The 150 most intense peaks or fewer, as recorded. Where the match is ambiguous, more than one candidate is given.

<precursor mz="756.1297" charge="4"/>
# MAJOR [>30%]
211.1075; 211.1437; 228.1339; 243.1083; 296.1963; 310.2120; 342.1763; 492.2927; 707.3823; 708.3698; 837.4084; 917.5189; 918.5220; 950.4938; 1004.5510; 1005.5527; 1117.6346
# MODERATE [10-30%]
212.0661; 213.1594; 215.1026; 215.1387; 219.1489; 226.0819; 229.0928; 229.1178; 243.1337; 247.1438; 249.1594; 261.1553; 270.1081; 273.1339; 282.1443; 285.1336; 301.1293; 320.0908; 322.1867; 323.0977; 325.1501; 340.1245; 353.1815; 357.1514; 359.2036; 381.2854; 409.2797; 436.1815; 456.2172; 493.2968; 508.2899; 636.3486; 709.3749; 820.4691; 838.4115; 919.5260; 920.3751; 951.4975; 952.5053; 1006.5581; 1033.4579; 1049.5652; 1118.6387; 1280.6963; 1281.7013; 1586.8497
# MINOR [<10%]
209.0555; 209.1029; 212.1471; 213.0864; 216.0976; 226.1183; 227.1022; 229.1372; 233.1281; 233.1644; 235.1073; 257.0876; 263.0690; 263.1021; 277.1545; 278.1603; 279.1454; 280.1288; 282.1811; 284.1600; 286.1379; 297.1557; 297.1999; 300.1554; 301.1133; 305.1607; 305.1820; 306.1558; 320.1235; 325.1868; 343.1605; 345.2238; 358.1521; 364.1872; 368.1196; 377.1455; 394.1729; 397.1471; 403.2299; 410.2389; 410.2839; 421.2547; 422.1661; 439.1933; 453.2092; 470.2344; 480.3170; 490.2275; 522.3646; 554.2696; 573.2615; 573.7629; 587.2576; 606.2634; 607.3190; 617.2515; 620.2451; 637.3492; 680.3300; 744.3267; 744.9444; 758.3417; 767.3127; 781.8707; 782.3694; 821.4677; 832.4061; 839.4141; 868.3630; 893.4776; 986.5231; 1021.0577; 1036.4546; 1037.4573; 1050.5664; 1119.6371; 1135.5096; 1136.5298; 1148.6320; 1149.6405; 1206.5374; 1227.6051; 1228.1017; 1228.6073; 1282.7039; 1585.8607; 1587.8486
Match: INNQVFDGYHFTPAHYLSPIAQSVFR (prob. 0.99)
Chemical formula: C141H201N37O38 | Calculated monoisotopic mass: 3020.4933 Da | Share of listed intensity explained: 39% | Backbone bonds with an ion: 13 of 25 | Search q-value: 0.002 | Measured neutral mass: 3020.490 Da
Marked peaks: b(2)-NH3 = 211.1075 | b(2) = 228.1339 | b(2) 13C = 229.1372 | PIA internal = 282.1811 | y(2)-NH3 = 305.1607 | PAH internal = 306.1558 | FDG internal = 320.1235 | y(2) = 322.1867 | b(3)-NH3 = 325.1501 | b(3) = 342.1763 | NNQ internal = 357.1514 | GYH internal = 358.1521 | YLS internal = 364.1872 | PIAQ internal = 410.2389 | y(3) = 421.2547 | b(4)-NH3 = 453.2092 | NNQV internal = 456.2172 | b(4) = 470.2344 | QVFD internal = 490.2275 | y(4) = 508.2899 | y(5) = 636.3486 | y(5) 13C = 637.3492 | y(6) = 707.3823 | y(7) = 820.4691 | y(7) 13C = 821.4677 | y(8) = 917.5189 | y(8) 13C = 918.5220 | y(8) 13C2 = 919.5260 | y(9) = 1004.5510 | y(9) 13C = 1005.5527 | y(9) 13C2 = 1006.5581 | y(10) = 1117.6346 | y(10) 13C = 1118.6387 | y(10) 13C2 = 1119.6371 | y(11) = 1280.6963 | y(11) 13C = 1281.7013 | y(11) 13C2 = 1282.7039

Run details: The peptides come from proteins digested with trypsin. Peptides were fragmented with HCD and the spectra were recorded on Q Exactive.